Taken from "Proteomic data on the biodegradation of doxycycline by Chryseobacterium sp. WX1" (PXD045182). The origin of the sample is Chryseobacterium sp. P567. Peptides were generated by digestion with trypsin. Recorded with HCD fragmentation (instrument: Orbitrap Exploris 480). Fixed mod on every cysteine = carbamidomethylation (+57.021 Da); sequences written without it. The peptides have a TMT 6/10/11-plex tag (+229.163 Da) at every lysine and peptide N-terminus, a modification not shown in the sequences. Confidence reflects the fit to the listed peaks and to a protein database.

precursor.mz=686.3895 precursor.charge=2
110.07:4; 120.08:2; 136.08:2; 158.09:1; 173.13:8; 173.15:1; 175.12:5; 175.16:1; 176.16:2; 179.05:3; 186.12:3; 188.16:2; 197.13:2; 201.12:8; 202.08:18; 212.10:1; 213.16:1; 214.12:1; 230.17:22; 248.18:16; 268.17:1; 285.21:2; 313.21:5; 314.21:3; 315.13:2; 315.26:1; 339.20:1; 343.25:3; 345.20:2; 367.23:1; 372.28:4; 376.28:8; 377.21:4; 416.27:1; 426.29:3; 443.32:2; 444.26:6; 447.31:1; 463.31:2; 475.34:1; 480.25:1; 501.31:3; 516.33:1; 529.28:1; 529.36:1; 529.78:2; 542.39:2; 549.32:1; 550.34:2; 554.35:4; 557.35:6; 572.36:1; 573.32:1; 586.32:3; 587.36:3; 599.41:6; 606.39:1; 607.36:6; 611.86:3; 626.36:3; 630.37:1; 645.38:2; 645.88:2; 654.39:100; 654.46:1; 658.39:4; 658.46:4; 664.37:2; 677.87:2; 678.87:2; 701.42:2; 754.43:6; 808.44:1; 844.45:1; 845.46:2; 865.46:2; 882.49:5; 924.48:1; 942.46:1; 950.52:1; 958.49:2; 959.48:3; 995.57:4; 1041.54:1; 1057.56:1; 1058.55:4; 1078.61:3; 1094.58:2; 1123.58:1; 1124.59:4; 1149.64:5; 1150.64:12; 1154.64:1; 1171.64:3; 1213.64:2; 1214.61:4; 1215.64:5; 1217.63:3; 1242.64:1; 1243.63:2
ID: M(ox)IQFGSSK (very likely)
Monoisotopic mass: 1370.7634 Da; Mass error: +0.8 ppm; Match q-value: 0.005; Precursor neutral mass: 1370.764 Da; Order not fixed by the main ion series: none
Peak identities:
120.08	imm. F
230.17	tag ion
376.28	y1
377.21	b1
426.29	b2-CH4SO
463.31	y2
550.34	y3
554.35	b3-CH4SO
607.36	y4
654.39	precursor-CH4SO++
677.87	precursor-NH3++
701.42	b4-CH4SO
754.43	y5
865.46	y6-NH3
882.49	y6
995.57	y7